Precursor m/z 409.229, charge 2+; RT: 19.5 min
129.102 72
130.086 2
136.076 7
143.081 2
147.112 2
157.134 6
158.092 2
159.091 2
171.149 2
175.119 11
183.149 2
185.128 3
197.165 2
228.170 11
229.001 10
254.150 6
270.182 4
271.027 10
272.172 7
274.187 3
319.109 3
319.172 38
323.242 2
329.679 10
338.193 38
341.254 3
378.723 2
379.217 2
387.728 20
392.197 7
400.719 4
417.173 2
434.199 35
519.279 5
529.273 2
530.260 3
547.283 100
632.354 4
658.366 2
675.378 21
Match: (carb)-VKLDGSR
Conf.: fairly confident, 90%
Modified residues: carbamylation on the N-terminus | Elemental formula: C33H60N12O12 | Monoisotopic mass: 816.4454 Da | Intensity explained: 59% | Backbone bonds with an ion: 5 of 6 | Source protein: Small ribosomal subunit protein eS7 (Rps7, P62082) | Protein's organism: Mus musculus
Interpreted peaks:
129.102 72 ?
130.086 2 ?
136.076 7 ?
143.081 2 b1
147.112 2 ?
157.134 6 ?
158.092 2 y1-NH3
159.091 2 ?
171.149 2 ?
175.119 11 y1
183.149 2 ?
185.128 3 ?
197.165 2 ?
228.170 11 ?
229.001 10 ?
254.150 6 b2-NH3
270.182 4 ?
271.027 10 ?
272.172 7 ?
274.187 3 ?
319.109 3 ?
319.172 38 y3
323.242 2 ?
329.679 10 y6-NH3(2+)
338.193 38 y6(2+)
341.254 3 ?
378.723 2 ?
379.217 2 ?
387.728 20 ?
392.197 7 ?
400.719 4 precursor-NH3(2+)
417.173 2 y4-NH3
434.199 35 y4
519.279 5 ?
529.273 2 y5-H2O
530.260 3 y5-NH3
547.283 100 y5
632.354 4 ?
658.366 2 ?
675.378 21 y6

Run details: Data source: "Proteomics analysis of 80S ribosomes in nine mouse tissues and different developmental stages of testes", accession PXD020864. Biological source: Mus musculus. Digestion was done with trypsin. Instrument: Orbitrap Fusion Lumos; fragmentation: HCD.